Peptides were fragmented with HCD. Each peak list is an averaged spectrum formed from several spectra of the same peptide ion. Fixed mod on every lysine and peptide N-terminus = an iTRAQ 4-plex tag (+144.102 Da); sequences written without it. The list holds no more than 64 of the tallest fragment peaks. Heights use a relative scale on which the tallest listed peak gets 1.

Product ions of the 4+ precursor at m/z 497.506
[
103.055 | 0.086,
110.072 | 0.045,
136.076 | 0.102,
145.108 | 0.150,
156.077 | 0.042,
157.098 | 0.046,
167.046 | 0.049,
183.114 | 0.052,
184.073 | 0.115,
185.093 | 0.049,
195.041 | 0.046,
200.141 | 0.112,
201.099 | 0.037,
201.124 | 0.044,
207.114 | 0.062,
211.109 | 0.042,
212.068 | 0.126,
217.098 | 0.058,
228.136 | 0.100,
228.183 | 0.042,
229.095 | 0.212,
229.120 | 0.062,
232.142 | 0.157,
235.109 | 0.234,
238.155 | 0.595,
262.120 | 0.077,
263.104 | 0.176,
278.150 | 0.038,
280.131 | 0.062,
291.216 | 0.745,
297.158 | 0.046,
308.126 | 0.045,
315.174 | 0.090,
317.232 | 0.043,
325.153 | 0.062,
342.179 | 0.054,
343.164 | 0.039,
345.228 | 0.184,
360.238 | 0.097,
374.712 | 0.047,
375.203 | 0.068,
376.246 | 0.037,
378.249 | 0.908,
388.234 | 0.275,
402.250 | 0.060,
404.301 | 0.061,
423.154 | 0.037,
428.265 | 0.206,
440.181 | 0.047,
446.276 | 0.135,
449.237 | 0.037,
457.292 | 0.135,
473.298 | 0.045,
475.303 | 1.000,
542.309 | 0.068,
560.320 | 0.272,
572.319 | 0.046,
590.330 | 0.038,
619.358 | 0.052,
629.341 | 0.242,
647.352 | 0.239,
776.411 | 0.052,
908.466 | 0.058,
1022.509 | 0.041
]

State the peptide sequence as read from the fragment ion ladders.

Precursor (4+) at m/z 497.506: neutral mass 1985.995 Da.

y series read C-terminus first; origin at water plus a proton (19.018):
y1 291.216: +272.198 = K(+144.10)
y2 378.249: +87.033 = S
y3 475.303: +97.054 = P
y4 590.330: +115.027 = D
How far from the last y ion to MH+? 1396.67 = residues not identified by this step

With a proton (1.007) as the starting point, the b ladder from the N-terminus reads:
b1 232.142: +231.135 = S with the terminal +144.10
b2 345.228: +113.086 = L/I
b3 446.276: +101.048 = T
b4 560.320: +114.044 = N
b5 647.352: +87.032 = S
b7 908.466: +261.114 = perhaps F + N (order unknown)
b8 1022.509: +114.043 = N

Joining the ladders at b 1022.509 and y 590.330: 375.17 = residues not identified by this step

Combined: SLTNS[261.114]N[375.17]DPSK. These steps give only the mass of each gap. L is written for L/I.

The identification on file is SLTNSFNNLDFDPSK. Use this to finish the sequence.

FN weighs 261.111, for the gap of 261.114.
LDF weighs 375.179, for the gap of 375.17.
Calculated mass 1985.994 Da; observed 1985.995 Da.

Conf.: 99%
Annotated peaks:
intact tag	145.108
int. PS-CO	157.098
int. PS	185.093
int. NL-CO	200.141
int. NN-CO	201.099
int. LD-CO	201.124
int. SF-CO	207.114
int. SF-H2O	217.098
int. NL	228.136
int. NN	229.095
int. LD	229.120
b1	232.142
int. SF	235.109
y3²⁺	238.155
int. FN	262.120
int. DF	263.104
y1	291.216
a2	317.232
int. NNL	342.179
int. NLD	343.164
b2	345.228
y2-H2O	360.238
y2	378.249
b3-H2O	428.265
b3	446.276
y3-H2O	457.292
y3	475.303
b4-H2O	542.309
b4	560.320
y4-H2O	572.319
y4	590.330
a5	619.358
b5-H2O	629.341
b5	647.352
b6-H2O	776.411
b7	908.466
b8	1022.509